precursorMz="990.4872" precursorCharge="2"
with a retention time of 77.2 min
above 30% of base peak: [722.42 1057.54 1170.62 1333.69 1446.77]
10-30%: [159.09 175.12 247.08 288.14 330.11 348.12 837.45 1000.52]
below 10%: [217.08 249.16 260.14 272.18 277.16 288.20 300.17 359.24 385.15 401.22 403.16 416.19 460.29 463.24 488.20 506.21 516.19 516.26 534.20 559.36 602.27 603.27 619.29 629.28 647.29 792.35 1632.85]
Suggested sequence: MDTWLYLGYDYVTALR (almost certain)
Precursor error: +5.0 ppm
Matched intensity: 96%
Bonds covered: 14 of 15
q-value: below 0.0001
Organism: Zalophus californianus
Precursor neutral mass: 1978.960 Da
Order not fixed by the main ion series: M1-D2
Fragment assignments: 159.09 (immonium W), 175.12 (y1), 217.08 (internal DT), 247.08 (b2), 249.16 (internal LY-CO), 260.14 (internal TW-CO), 272.18 (internal WL-CO), 277.16 (internal LY), 288.14 (internal TW), 288.20 (y2), 300.17 (internal WL), 330.11 (b3-H2O), 348.12 (b3), 359.24 (y3), 385.15 (internal DTW-H2O), 401.22 (internal TWL), 403.16 (internal DTW), 460.29 (y4), 463.24 (internal WLY), 506.21 (a4), 516.19 (b4-H2O), 534.20 (b4), 559.36 (y5), 619.29 (a5), 629.28 (b5-H2O), 647.29 (b5), 722.42 (y6), 792.35 (b6-H2O), 837.45 (y7), 1000.52 (y8), 1057.54 (y9), 1170.62 (y10), 1333.69 (y11), 1446.77 (y12), 1632.85 (y13)

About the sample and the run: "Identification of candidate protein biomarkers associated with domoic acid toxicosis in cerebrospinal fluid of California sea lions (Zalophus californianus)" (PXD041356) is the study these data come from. The analysed material came from Zalophus californianus. Post-mortem CSF (100 µg protein) lysed in SDS/TEAB, reduced with DTT, alkylated with chloroacetamide, S-Trap trypsin digestion, C18 cleanup; nano-LC C18 65 min gradient on Orbitrap Fusion Lumos, positive mode, DDA with HCD. Experimental condition: material: cerebrospinal fluid; setting: stranded animals in rehabilitation, collected post-mortem. The digest was prepared with trypsin. Spectrometer: Orbitrap Fusion Lumos.